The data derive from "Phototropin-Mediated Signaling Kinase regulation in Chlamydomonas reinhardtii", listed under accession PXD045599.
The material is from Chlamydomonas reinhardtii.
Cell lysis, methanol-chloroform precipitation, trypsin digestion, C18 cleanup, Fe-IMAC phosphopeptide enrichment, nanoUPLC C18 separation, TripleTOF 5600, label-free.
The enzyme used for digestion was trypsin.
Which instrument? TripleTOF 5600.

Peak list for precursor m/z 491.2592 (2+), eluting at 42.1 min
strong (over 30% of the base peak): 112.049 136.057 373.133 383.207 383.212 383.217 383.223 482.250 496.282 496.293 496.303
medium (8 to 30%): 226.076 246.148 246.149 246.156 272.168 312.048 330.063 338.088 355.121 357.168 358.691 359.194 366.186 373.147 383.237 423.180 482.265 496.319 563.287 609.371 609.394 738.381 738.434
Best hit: ENELLHAR
Estimated probability: 99%
PTMs: none
Calculated monoisotopic mass: 980.5039 Da
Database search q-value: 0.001
Protein match: Chlorophyll a-b binding protein, chloroplastic (lhcb5, Q9FEK6)
Species: Chlamydomonas reinhardtii
Observed mass: 980.504 Da
Residues whose order the peaks leave open: E1-N2, A7-R8
Explained peaks:
246.16  y2
355.12  b3-H2O
366.19  y3-NH3
373.13  b3
383.22  y3
482.25  p-H2O++
496.30  y4
609.39  y5
738.43  y6